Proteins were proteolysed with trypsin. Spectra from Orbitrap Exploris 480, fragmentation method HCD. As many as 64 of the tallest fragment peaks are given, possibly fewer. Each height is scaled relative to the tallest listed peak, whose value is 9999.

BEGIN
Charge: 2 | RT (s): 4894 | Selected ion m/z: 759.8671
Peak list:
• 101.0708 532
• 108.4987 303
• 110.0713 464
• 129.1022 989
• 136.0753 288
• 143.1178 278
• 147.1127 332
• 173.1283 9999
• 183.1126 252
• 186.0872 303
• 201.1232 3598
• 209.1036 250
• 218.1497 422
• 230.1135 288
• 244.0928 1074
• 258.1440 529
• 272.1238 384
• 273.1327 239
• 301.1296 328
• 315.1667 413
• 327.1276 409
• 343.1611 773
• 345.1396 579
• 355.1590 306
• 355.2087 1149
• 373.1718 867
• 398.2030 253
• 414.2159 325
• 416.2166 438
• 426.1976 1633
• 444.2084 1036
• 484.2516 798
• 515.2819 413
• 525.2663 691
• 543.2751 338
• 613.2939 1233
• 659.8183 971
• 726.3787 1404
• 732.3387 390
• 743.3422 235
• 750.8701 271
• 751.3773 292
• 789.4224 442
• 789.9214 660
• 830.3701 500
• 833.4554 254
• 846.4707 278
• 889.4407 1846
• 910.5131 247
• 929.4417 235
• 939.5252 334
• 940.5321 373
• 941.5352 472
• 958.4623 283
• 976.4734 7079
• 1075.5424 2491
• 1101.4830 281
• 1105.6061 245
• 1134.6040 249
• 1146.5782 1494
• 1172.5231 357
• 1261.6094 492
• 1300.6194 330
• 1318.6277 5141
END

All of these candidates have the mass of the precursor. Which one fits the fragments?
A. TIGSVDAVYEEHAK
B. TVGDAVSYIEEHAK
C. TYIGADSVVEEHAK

Option: B; peptide: TVGDAVSYIEEHAK. The number of matched b and y ions is 5 for A, 18 for B and 5 for C.

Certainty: very likely
Assigned peaks: a2 = 173.1283; y8 = 976.4734; y12 = 1318.6277; b2 = 201.1232; y9 = 1075.5424; y7 = 889.4407; b5-H2O = 426.1976; y10 = 1146.5782; y6 = 726.3787; y5 = 613.2939; y3 = 355.2087; internal-GDA = 244.0928; b5 = 444.2084; y1-H2O = 129.1022; y12^2 = 659.8183; b4 = 373.1718; y4 = 484.2516; internal-VGDA = 343.1611; b6-H2O = 525.2663; b3 = 258.1440; y11 = 1261.6094; Imm-H = 110.0713; a5 = 416.2166; y2 = 218.1497; a6 = 515.2819; internal-VGD = 272.1238; b6 = 543.2751; y1 = 147.1127; y12-H2O = 1300.6194; b4-H2O = 355.1590; prec-H2O^2 13C = 751.3773; Imm-Y = 136.0753; y8-H2O = 958.4623; prec-H2O^2 = 750.8701; b2-H2O = 183.1126; internal-HA = 209.1036